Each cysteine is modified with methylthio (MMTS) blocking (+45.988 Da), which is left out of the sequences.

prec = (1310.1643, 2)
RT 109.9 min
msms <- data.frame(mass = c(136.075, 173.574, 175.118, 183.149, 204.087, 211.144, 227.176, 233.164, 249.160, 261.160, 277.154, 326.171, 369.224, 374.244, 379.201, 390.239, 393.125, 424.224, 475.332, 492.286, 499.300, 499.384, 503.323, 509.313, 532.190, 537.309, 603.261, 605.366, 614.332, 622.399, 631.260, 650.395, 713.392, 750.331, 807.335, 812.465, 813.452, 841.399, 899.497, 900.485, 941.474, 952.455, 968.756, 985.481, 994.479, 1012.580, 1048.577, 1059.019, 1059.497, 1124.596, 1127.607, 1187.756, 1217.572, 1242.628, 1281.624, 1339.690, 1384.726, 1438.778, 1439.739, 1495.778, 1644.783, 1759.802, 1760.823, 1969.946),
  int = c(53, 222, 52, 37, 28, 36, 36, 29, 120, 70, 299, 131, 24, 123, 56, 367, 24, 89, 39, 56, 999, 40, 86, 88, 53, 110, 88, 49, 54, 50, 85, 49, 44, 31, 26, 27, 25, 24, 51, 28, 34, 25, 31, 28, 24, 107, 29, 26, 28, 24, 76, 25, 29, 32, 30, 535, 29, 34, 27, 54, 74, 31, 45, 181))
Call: LYILFPLDCGVPDN[Deamidated]LSVVDPNIR
Confidence: 99%
Modifications: deamidation on N14 | Calculated mass: 2618.3124 Da | Precursor mass error: +0.6 ppm | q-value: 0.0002 | Protein's organism: Mus musculus | Neutral mass: 2618.314 Da
Ions assigned:
499.300 y4
1339.690 y12
390.239 b3
277.154 b2
1969.946 y18
326.171 internal PLD
374.244 internal ILF
249.160 a2
537.309 internal YILF
1012.580 y9
503.323 b4
631.260 internal PLDCGV
1127.607 y10
1644.783 y15
261.160 internal LF
1495.778 y14
614.332 y5
532.190 internal PLDCG
136.075 imm. Y
175.118 y1
899.497 y8
622.399 a5
650.395 b5
713.392 y6
475.332 a4
183.149 internal PL-28
211.144 internal PL
227.176 internal IL
1438.778 y13
1242.628 y11
1759.802 y16
233.164 internal LF-28
985.481 y18^2+
812.465 y7
1059.019 y19^2+

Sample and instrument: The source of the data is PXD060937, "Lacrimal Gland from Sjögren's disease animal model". organism=Mus musculus. Lacrimal glands lysed in 8 M urea buffer, sonicated; 200 µg protein digested with trypsin/Lys-C on S-Trap; nanoLC (C18, 120 min gradient) on Orbitrap Fusion, DDA top-20 HCD, label-free quantitation. Sample conditions: material: lacrimal gland; strain: NOR/LtJ (NOD-derived); health: Sjögren's disease model (dry eye); time: 38 weeks of age; extract: urea lysate, S-Trap tryptic digest. Proteins were cut into peptides with trypsin. Peptides were fragmented with HCD and the spectra were recorded on Orbitrap Fusion ETD.